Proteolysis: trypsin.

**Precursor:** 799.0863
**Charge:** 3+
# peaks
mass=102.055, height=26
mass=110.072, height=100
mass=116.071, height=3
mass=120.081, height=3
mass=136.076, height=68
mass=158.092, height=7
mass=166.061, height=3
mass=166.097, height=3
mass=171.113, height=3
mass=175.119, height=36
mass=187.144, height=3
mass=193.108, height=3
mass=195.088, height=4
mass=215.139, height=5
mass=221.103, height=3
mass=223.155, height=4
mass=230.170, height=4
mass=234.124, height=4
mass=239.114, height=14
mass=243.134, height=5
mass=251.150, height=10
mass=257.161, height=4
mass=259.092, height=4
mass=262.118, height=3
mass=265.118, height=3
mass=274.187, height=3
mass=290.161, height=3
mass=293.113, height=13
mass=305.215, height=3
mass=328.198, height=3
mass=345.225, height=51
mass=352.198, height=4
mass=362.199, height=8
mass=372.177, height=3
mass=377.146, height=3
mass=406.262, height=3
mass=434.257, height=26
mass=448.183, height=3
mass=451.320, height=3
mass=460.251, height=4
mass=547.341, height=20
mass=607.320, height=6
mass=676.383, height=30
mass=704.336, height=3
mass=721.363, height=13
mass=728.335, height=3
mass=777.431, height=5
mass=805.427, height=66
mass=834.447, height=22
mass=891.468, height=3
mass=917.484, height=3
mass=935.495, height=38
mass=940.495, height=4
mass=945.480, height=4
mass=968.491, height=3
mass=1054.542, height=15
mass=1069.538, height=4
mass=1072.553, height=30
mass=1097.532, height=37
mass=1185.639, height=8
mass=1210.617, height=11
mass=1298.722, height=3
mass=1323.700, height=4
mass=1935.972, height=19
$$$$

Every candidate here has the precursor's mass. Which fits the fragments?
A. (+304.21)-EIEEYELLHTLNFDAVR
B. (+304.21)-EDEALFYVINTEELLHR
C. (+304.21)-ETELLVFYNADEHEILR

The answer is A. b and y ions with a match: 19 for A, 2 for B and 4 for C.

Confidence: 99%
Peak labels: 102.06: Imm-E, 110.07: Imm-H, 120.08: Imm-F, 136.08: Imm-Y, 158.09: y1-NH3, 171.11: int. AV, 175.12: y1, 187.14: int. TL-CO, 215.14: int. TL, 221.10: int. HT-H2O, 223.16: int. LH-CO, 234.12: int. NF-CO, 239.11: int. HT, 243.13: int. IE, 251.15: int. LH, 257.16: y2-NH3, 259.09: int. EE, 262.12: int. NF, 265.12: int. EY-CO, 274.19: y2, 293.11: int. EY, 305.22: tag ion, 328.20: y3-NH3, 345.23: y3, 352.20: int. LHT, 372.18: int. IEE, 377.15: int. NFD, 406.26: a1, 434.26: b1, 448.18: int. NFDA, 460.25: y4, 547.34: b2, 607.32: y5, 676.38: b3, 704.34: y6-NH3, 721.36: y6, 777.43: a4, 805.43: b4, 834.45: y7, 917.48: y8-H2O, 935.50: y8, 940.50: a5, 968.49: b5, 1054.54: y9-H2O, 1069.54: a6, 1072.55: y9, 1097.53: b6, 1185.64: y10, 1210.62: b7, 1298.72: y11, 1323.70: b8